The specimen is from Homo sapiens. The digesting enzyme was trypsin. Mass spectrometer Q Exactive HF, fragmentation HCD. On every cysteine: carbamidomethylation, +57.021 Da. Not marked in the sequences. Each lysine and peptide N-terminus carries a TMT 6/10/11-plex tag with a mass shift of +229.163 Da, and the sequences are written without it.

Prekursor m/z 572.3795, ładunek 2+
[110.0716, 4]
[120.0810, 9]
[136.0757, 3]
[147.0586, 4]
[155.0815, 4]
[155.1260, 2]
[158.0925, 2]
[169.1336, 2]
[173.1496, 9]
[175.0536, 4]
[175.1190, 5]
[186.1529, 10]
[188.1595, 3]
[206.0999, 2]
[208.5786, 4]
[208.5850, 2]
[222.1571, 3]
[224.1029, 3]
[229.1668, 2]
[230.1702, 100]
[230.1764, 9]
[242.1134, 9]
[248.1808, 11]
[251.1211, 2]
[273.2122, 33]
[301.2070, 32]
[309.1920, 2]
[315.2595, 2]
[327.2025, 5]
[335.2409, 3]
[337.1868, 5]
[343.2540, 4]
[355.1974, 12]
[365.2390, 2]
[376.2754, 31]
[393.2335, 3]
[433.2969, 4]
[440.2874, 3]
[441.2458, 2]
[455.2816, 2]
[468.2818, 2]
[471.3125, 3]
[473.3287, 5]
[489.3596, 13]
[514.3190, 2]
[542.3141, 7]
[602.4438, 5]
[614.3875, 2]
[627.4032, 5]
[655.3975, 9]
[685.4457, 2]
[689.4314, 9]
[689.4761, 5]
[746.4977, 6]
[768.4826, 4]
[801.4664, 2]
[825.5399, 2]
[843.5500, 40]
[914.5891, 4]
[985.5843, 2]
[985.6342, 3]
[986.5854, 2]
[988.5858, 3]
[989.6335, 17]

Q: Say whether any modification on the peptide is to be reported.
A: No, there is none to report.

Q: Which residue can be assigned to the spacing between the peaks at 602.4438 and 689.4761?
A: The gap amounts to 87.0323; the matching residue is serine (S) at residue mass 87.0320.

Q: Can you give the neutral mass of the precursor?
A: 1142.744 Da, the result of (m/z minus 1.00728) times 2.

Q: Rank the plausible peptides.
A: {"APGSLIK": 0.99}

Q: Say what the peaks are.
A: y1 (376.28), y2 (489.36), y3 (602.44), y4 (689.48), y5 (746.50), y6 (843.55), b1 (301.21), b3 (455.28), b4 (542.31), b5 (655.40), b6 (768.48), y5-NH3 2+ (365.24), y6-H2O (825.54), a1 (273.21), a4 (514.32), a5 (627.40), internal PGS-H2O (224.10), internal PGS (242.11), internal PGSL (355.20), internal PGSLI (468.28), intact tag (230.17)

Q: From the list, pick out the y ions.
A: y1, y2, y3, y4, y5 and y6.

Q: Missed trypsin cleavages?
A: Count: 0.

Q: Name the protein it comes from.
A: Polypeptide N-acetylgalactosaminyltransferase 2 (GALNT2, Q10471), residues 503 to 509.

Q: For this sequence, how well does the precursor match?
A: theoretical_mz=572.3787; error=+1.4 ppm.